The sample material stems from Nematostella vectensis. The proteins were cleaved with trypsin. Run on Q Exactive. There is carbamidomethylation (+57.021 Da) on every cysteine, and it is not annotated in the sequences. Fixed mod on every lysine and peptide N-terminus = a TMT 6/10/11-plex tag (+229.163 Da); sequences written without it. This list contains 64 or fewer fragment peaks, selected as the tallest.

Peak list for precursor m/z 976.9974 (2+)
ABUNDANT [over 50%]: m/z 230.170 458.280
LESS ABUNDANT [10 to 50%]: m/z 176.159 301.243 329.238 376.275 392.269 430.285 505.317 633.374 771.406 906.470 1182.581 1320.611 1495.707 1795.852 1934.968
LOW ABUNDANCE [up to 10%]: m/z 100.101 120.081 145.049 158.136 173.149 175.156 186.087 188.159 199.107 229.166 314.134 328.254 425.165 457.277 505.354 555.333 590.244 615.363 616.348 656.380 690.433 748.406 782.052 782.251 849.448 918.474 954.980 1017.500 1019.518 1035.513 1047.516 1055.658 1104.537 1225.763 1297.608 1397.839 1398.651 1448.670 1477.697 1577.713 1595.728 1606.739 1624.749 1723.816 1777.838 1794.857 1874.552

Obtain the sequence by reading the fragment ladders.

Precursor record: m/z 976.9974 | charge 2+ | neutral mass 1951.980 Da.

y series read C-terminus first; origin at water plus a proton (19.018):
y1 376.275: +357.257 = K(+229.16)
y2 505.317: +129.042 = E
y3 633.374: +128.057 = Q
y4 748.406: +115.032 = D
y5 849.448: +101.042 = T
y6 906.470: +57.022 = G
y7 1035.513: +129.043 = E
y8 1182.581: +147.068 = F
y9 1297.608: +115.027 = D
y10 1398.651: +101.043 = T
y11 1495.707: +97.056 = P
y12 1624.749: +129.042 = E
The gap from the last y ion to the whole peptide (MH+) is 328.24, which corresponds to V with the terminal +229.16

From the N-terminus, the b series, with one proton (1.007) as its origin:
b1 329.238: +328.231 = V with the terminal +229.16
b2 458.280: +129.042 = E
b3 555.333: +97.053 = P
b4 656.380: +101.047 = T
b5 771.406: +115.026 = D
b6 918.474: +147.068 = F
b7 1047.516: +129.042 = E
b8 1104.537: +57.021 = G
b10 1320.611: +216.074 = a gap that may be D + T, or E + S (this step gives no order)
b11 1448.670: +128.059 = Q
b12 1577.713: +129.043 = E
Delta mass, final b ion to full peptide (MH+ minus water): 357.26 = K(+229.16)

The matching sequence is VEPTDFEGTDQEK, which has a calculated mass of 1951.978 Da.

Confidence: confident
Fragment matches:
- whole tag, 230.170
- b2, 458.280
- b1, 329.238
- b5, 771.406
- y3, 633.374
- a1, 301.243
- y1, 376.275
- y11, 1495.707
- y8, 1182.581
- y6, 906.470
- a2, 430.285
- b10, 1320.611
- y2, 505.317
- b7, 1047.516
- y12, 1624.749
- y7, 1035.513
- y3-NH3, 616.348
- y4, 748.406
- y9, 1297.608
- y12-H2O, 1606.739
- b6, 918.474
- b12, 1577.713
- y5, 849.448
- b4, 656.380
- y11-H2O, 1477.697
- y10, 1398.651
- internal-PTD, 314.134
- b8, 1104.537
- y3-H2O, 615.363
- b3, 555.333
- y7-H2O, 1017.500
- a7, 1019.518
- internal-PTDFE, 590.244
- internal-PT, 199.107
- b11, 1448.670
- imm F, 120.081